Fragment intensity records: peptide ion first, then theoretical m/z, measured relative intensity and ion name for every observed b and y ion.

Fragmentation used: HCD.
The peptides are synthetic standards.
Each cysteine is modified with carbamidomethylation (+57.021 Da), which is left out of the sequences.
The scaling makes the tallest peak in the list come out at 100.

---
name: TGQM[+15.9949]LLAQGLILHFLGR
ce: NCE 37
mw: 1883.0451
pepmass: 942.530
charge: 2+
mz: [175.12, 232.14, 287.14, 345.22, 434.17, 492.29, 547.25, 629.35, 660.34, 742.44, 1025.63, 1153.68, 1224.72, 1337.81, 1597.92]
abundance: [100, 43, 76, 30, 54, 46, 43, 34, 28, 31, 41, 40, 72, 54, 27]
ion: ["y1", "y2", "b3", "y3", "b4", "y4", "b5", "y5", "b6", "y6", "y9", "y10", "y11", "y12", "y14"]

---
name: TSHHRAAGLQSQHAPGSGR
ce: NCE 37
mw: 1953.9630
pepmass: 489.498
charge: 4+
mz: [175.12, 189.09, 237.13, 310.16, 326.15, 341.17, 376.19, 409.70, 466.25, 471.24, 473.25, 530.28, 543.95, 544.28, 573.79, 637.82, 681.34, 746.89, 931.49]
abundance: [6, 3, 16, 2, 4, 3, 14, 6, 9, 2, 100, 16, 3, 31, 11, 15, 8, 3, 6]
ion: ["y1", "b2", "y5++", "b5++", "b3", "y7++", "y4", "b8++", "b9++", "b13+++", "y5", "b10++", "y16+++", "y6", "b11++", "b12++", "y7", "y15++", "b9"]

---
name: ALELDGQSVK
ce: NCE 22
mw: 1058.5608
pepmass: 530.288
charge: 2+
mz: [147.11, 185.13, 246.18, 314.17, 317.16, 333.21, 373.71, 427.26, 438.23, 461.27, 494.77, 518.29, 542.28, 599.30, 633.32, 727.36, 746.40, 814.39, 875.45, 913.46, 988.53]
abundance: [9, 100, 3, 49, 2, 10, 1, 12, 22, 2, 17, 24, 7, 1, 50, 2, 58, 1, 93, 1, 1]
ion: ["y1", "b2", "y2", "b3", "y6++", "y3", "y7++", "b4", "y8++", "y4", "y9++", "y5", "b5", "b6", "y6", "b7", "y7", "b8", "y8", "b9", "y9"]

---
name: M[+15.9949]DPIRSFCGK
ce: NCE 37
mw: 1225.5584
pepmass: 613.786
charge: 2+
mz: [147.11, 204.13, 263.07, 360.12, 364.16, 434.23, 482.76, 511.23, 512.22, 540.27, 598.27, 629.31, 716.34, 754.37, 863.41, 867.45, 964.50, 1023.44, 1079.53, 1080.46]
abundance: [13, 20, 11, 2, 13, 1, 100, 2, 1, 4, 6, 2, 3, 10, 4, 7, 40, 2, 3, 3]
ion: ["y1", "y2", "b2", "b3", "y3", "y7++", "y8++", "y4", "b8++", "y9++", "y5", "b5", "b6", "y6", "b7", "y7", "y8", "b8", "y9", "b9"]

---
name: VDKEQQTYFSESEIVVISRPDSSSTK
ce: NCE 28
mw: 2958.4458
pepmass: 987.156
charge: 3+
mz: [147.11, 248.16, 343.20, 472.24, 509.26, 588.81, 600.30, 638.35, 694.89, 721.34, 728.36, 786.35, 802.93, 829.41, 877.44, 910.97, 964.47, 984.50, 992.47, 1066.03, 1077.55, 1116.56, 1120.07, 1176.62, 1244.61, 1275.69, 1309.14, 1604.85]
abundance: [35, 21, 22, 92, 71, 27, 46, 33, 17, 32, 46, 25, 26, 40, 17, 41, 88, 72, 29, 51, 81, 62, 19, 100, 22, 53, 22, 15]
ion: ["y1", "y2", "b3", "b4", "y5", "y11++", "b5", "y12++", "y13++", "y7", "b6", "b13++", "y15++", "b7", "y8", "y17++", "y9", "y18++", "b8", "y19++", "y10", "y20++", "b19++", "y11", "y22++", "y12", "y23++", "y15"]

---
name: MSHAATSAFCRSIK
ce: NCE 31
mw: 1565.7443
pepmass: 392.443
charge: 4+
mz: [147.11, 260.20, 332.18, 356.14, 379.17, 405.72, 427.18, 441.24, 450.23, 479.24, 484.75, 498.21, 535.28, 570.80, 606.31, 663.36, 810.43, 881.47, 968.50]
abundance: [100, 5, 6, 14, 4, 35, 13, 38, 26, 24, 55, 14, 41, 21, 42, 35, 34, 6, 13]
ion: ["y1", "y2", "y5++", "b3", "b8++", "y6++", "b4", "y7++", "y12+++", "y13+++", "y8++", "b5", "y9++", "y10++", "y11++", "y5", "y6", "y7", "y8"]

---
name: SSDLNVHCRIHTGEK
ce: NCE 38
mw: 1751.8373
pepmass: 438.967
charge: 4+
mz: [147.11, 175.07, 276.16, 286.15, 290.10, 333.18, 379.86, 412.88, 434.22, 474.23, 500.75, 569.28, 571.28, 618.82, 660.32, 675.84, 684.37, 732.38, 840.47, 1000.50, 1137.56]
abundance: [100, 64, 18, 6, 4, 50, 8, 4, 61, 5, 33, 100, 17, 26, 9, 50, 6, 10, 10, 33, 16]
ion: ["y1", "b2", "y2", "y5++", "b3", "y3", "y9+++", "y10+++", "y4", "b12+++", "y8++", "y9++", "y5", "y10++", "b11++", "y11++", "y6", "y12++", "y7", "y8", "y9"]

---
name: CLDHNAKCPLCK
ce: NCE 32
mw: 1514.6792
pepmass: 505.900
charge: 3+
mz: [147.11, 259.14, 263.61, 274.12, 307.14, 320.63, 339.16, 356.15, 389.15, 403.21, 438.73, 495.75, 500.21, 517.28, 526.21, 548.74, 564.28, 605.28, 621.79, 640.25, 677.31, 678.33, 685.29, 711.29, 805.41, 839.38, 876.44, 990.49, 999.41]
abundance: [23, 14, 1, 13, 69, 8, 14, 2, 6, 6, 3, 7, 62, 100, 12, 9, 34, 12, 61, 16, 50, 33, 4, 30, 11, 13, 9, 14, 3]
ion: ["y1", "y4++", "b4++", "b2", "y2", "b5++", "y5++", "b6++", "b3", "y6++", "y7++", "y8++", "b8++", "y4", "b4", "b9++", "y9++", "b10++", "y10++", "b5", "y5", "y11++", "b11++", "b6", "y6", "b7", "y7", "y8", "b8"]

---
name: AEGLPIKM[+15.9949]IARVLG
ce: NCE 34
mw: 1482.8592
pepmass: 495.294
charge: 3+
mz: [189.12, 201.09, 258.11, 371.19, 444.29, 452.28, 508.82, 515.33, 557.34, 598.84, 613.89, 628.41, 642.40, 706.92, 775.45, 903.54, 1016.63, 1113.68]
abundance: [5, 54, 45, 4, 9, 37, 8, 21, 100, 1, 4, 25, 31, 11, 27, 22, 6, 8]
ion: ["y2", "b2", "b3", "b4", "y4", "y8++", "y9++", "y5", "y10++", "b11++", "y11++", "y6", "y12++", "y13++", "y7", "y8", "y9", "y10"]

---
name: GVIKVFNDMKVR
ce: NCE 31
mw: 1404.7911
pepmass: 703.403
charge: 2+
mz: [157.10, 175.12, 270.18, 274.19, 398.28, 497.34, 533.32, 568.82, 625.36, 648.35, 762.39, 909.46, 1008.53, 1136.62]
abundance: [8, 21, 15, 7, 7, 44, 23, 58, 46, 11, 22, 100, 92, 34]
ion: ["b2", "y1", "b3", "y2", "b4", "b5", "y4", "y9++", "y10++", "y5", "y6", "y7", "y8", "y9"]

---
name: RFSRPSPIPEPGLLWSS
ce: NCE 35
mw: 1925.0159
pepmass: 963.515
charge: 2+
mz: [193.08, 379.16, 391.21, 471.27, 519.80, 547.31, 584.32, 632.84, 661.35, 717.90, 759.40, 774.44, 828.45, 867.48, 910.99, 941.53, 985.50, 1038.58, 1167.63, 1379.72, 1434.79, 1622.85, 1769.92]
abundance: [8, 12, 6, 15, 9, 24, 100, 9, 55, 70, 66, 58, 7, 24, 26, 20, 16, 5, 28, 5, 4, 5, 8]
ion: ["y2", "y3", "b3", "b8++", "b9++", "b4", "b10++", "b11++", "b12++", "b13++", "y7", "b14++", "b7", "b15++", "b16++", "b8", "y9", "b9", "b10", "y13", "b13", "y15", "y16"]

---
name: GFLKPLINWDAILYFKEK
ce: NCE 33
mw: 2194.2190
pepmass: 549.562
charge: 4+
mz: [147.11, 205.10, 276.16, 318.18, 357.69, 404.25, 414.24, 446.28, 470.78, 506.30, 543.33, 551.32, 563.81, 626.69, 656.41, 656.85, 713.87, 714.38, 769.50, 770.41, 826.96, 827.47, 875.48, 883.54, 940.55, 1011.59, 1126.61, 1312.69, 1426.74, 1539.82]
abundance: [7, 26, 10, 10, 12, 24, 12, 6, 10, 9, 7, 50, 21, 4, 84, 20, 26, 100, 24, 6, 4, 100, 38, 15, 26, 25, 33, 6, 5, 3]
ion: ["y1", "b2", "y4++", "b3", "y5++", "y3", "y6++", "b4", "y7++", "y8++", "b5", "y4", "y9++", "y15+++", "b6", "y10++", "y11++", "y5", "b7", "y12++", "y13++", "y6", "y14++", "b8", "y7", "y8", "y9", "y10", "y11", "y12"]

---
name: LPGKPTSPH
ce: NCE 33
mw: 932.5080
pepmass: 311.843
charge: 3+
mz: [156.08, 211.14, 253.13, 269.63, 333.68, 340.16, 362.19, 410.72, 441.21, 538.26, 666.36, 723.38]
abundance: [86, 1, 100, 14, 3, 22, 1, 4, 14, 62, 3, 9]
ion: ["y1", "b2", "y2", "y5++", "y6++", "y3", "y7++", "y8++", "y4", "y5", "y6", "y7"]

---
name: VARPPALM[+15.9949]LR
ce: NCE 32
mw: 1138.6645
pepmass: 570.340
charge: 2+
mz: [171.11, 175.12, 288.20, 310.18, 327.21, 407.24, 426.74, 705.44, 716.41, 813.47, 852.48, 965.56]
abundance: [15, 81, 11, 10, 100, 49, 11, 22, 9, 76, 14, 7]
ion: ["b2", "y1", "y2", "y5++", "b3", "y7++", "b8++", "b7", "y6", "y7", "b8", "b9"]